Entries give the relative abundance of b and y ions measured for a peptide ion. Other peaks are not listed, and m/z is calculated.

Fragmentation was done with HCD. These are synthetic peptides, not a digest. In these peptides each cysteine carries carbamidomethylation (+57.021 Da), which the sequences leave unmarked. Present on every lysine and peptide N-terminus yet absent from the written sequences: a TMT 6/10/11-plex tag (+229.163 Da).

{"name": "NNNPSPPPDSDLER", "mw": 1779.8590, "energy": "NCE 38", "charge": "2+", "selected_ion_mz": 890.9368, "msms": [[175.12,529,"y1"],[304.16,60,"y2"],[344.21,400,"b1"],[417.25,809,"y3"],[458.26,460,"b2"],[464.72,40,"y8^2"],[513.25,50,"y9^2"],[532.27,40,"y4"],[572.30,949,"b3"],[619.30,999,"y5"],[669.35,160,"b4"],[734.33,30,"y6"],[756.38,629,"b5"],[831.38,100,"y7"],[853.44,30,"b6"],[928.44,160,"y8"],[1025.49,470,"y9"],[1112.52,70,"y10"],[1162.57,80,"b9"],[1209.57,330,"y11"],[1323.62,40,"y12"],[1364.63,40,"b11"],[1437.66,30,"y13"],[1606.75,30,"b13"]]}

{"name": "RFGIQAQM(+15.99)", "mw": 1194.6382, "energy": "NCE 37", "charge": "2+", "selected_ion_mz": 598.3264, "msms": [[166.05,649,"y1"],[294.11,70,"y2"],[352.23,90,"b4^2"],[386.27,180,"b1"],[416.26,999,"b5^2"],[451.77,549,"b6^2"],[515.80,679,"b7^2"],[590.36,120,"b3"],[703.45,380,"b4"],[831.50,549,"b5"],[902.54,430,"b6"],[1030.60,110,"b7"]]}

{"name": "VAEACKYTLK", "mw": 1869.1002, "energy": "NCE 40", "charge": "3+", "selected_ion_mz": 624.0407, "msms": [[329.24,659,"b1"],[376.28,999,"y1"],[400.28,360,"b2"],[489.36,340,"y2"],[529.32,539,"b3"],[555.87,60,"y5^2"],[559.33,160,"b6^2"],[590.41,350,"y3"],[600.36,220,"b4"],[635.88,150,"y6^2"],[640.86,170,"b7^2"],[671.40,250,"y7^2"],[691.38,180,"b8^2"],[735.92,90,"y8^2"],[747.92,60,"b9^2"],[753.47,340,"y4"],[760.39,170,"b5"],[771.44,470,"y9^2"],[1270.76,70,"y6"]]}

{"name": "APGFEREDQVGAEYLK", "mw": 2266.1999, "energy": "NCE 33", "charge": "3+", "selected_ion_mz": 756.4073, "msms": [[301.21,539,"b1"],[376.28,300,"y1"],[444.25,40,"b6^2"],[455.28,10,"b3"],[489.36,150,"y2"],[508.77,50,"b7^2"],[566.29,999,"b8^2"],[602.35,100,"b4"],[630.31,110,"b9^2"],[652.42,230,"y3"],[679.85,60,"b10^2"],[708.36,60,"b11^2"],[731.39,140,"b5"],[743.88,70,"b12^2"],[768.91,110,"y11^2"],[781.47,120,"y4"],[808.40,280,"b13^2"],[852.50,40,"y5"],[889.93,140,"b14^2"],[906.97,20,"y13^2"],[909.52,290,"y6"],[935.48,40,"y14^2"],[946.47,70,"b15^2"],[984.01,899,"y15^2"],[1008.59,80,"y7"],[1131.56,60,"b8"],[1136.65,250,"y8"],[1251.68,20,"y9"]]}

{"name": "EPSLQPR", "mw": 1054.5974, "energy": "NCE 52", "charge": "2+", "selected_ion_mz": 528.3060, "msms": [[175.12,370,"y1"],[272.17,420,"y2"],[359.21,999,"b1"],[400.23,60,"y3"],[456.27,160,"b2"],[513.31,50,"y4"],[543.30,529,"b3"],[600.35,50,"y5"],[656.38,60,"b4"],[697.40,200,"y6"]]}

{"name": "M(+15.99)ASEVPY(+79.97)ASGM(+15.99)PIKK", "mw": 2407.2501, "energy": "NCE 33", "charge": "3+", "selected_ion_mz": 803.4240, "msms": [[367.27,110,"y2^2"],[376.28,280,"y1"],[377.21,170,"b1"],[448.24,80,"b2"],[472.34,999,"y4^2"],[535.27,70,"b3"],[545.86,140,"y5^2"],[574.37,160,"y6^2"],[617.88,120,"y7^2"],[653.40,80,"y8^2"],[664.32,230,"b4"],[733.53,100,"y2"],[763.39,779,"b5"],[823.44,470,"y10^2"],[872.98,110,"y11^2"],[943.67,270,"y4"],[981.01,50,"y13^2"],[1016.53,100,"y14^2"],[1103.47,30,"b7"],[1174.51,20,"b8"],[1234.76,20,"y7"],[1465.59,30,"b11"]]}

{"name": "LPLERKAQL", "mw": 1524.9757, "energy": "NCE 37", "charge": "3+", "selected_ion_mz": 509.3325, "msms": [[132.10,60,"y1"],[260.16,40,"y2"],[331.20,20,"y3"],[343.25,869,"b1"],[419.77,60,"b5^2"],[422.78,270,"y5^2"],[440.31,30,"b2"],[487.30,30,"y6^2"],[543.85,20,"y7^2"],[553.39,260,"b3"],[592.37,999,"y8^2"],[633.92,20,"b7^2"],[682.43,130,"b4"],[688.46,80,"y4"],[838.53,20,"b5"],[1183.74,20,"y8"]]}

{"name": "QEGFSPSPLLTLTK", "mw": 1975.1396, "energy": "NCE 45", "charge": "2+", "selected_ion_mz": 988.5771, "msms": [[358.23,989,"b1"],[376.28,739,"y1"],[477.32,539,"y2"],[487.27,809,"b2"],[544.29,999,"b3"],[590.41,250,"y3"],[691.36,679,"b4"],[691.46,200,"y4"],[778.39,729,"b5"],[804.54,170,"y5"],[875.45,50,"b6"],[962.48,400,"b7"],[1014.68,130,"y7"],[1101.71,30,"y8"],[1172.61,110,"b9"],[1198.76,60,"y9"],[1285.70,50,"b10"]]}

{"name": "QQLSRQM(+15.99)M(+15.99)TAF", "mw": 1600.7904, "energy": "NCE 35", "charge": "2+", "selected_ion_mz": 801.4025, "msms": [[166.09,166,"y1"],[237.12,166,"y2"],[358.23,999,"b1"],[421.76,500,"b5^2"],[485.79,333,"b6^2"],[486.29,833,"b2"],[599.37,500,"b3"],[686.40,333,"b4"]]}

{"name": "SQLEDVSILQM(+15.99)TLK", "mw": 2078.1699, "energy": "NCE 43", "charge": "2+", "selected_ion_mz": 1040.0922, "msms": [[317.20,500,"b1"],[376.28,709,"y1"],[445.26,689,"b2"],[489.36,500,"y2"],[558.34,300,"b3"],[590.41,200,"y3"],[687.39,260,"b4"],[802.41,999,"b5"],[901.48,250,"b6"],[988.51,330,"b7"],[1101.60,100,"b8"],[1214.68,80,"b9"],[1342.74,20,"b10"]]}